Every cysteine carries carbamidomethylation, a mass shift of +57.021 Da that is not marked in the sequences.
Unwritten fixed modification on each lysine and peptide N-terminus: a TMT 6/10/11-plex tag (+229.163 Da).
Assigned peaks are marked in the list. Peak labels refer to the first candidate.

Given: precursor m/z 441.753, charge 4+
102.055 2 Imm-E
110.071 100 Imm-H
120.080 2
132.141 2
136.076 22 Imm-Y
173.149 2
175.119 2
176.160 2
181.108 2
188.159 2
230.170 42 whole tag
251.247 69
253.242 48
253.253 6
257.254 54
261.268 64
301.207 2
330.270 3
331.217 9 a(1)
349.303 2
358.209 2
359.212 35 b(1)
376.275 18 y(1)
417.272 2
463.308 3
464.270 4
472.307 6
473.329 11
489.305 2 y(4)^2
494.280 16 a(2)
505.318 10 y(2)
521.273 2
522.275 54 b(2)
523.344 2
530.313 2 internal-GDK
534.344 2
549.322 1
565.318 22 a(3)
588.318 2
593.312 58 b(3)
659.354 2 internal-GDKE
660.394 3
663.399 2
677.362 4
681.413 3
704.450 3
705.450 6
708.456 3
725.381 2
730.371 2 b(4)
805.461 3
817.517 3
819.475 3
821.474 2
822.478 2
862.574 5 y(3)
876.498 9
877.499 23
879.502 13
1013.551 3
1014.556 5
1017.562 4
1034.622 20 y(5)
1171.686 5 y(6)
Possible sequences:
* EYAHGDKEK: confident, 99%
Modified residues: only the fixed ones
Chemical formula: C70[13C]12H129N16[15N]3O23
Calculated mass: 1762.9822 Da
Matched intensity: 52%
Taxon: Mytilus galloprovincialis
Precursor neutral mass: 1762.983 Da
Order not fixed by the main ion series: none

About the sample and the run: Organism(s): Mytilus galloprovincialis. The sample: run type: fraction series; material: gills; mixed conditions: control, solvent control (acetone) and TDCPP 10 µg/L at 7 and 28 days; extract: high pH reversed-phase peptide fraction; fraction: fraction 3. Protein digestion was performed with trypsin. The instrument used was LTQ Orbitrap Elite.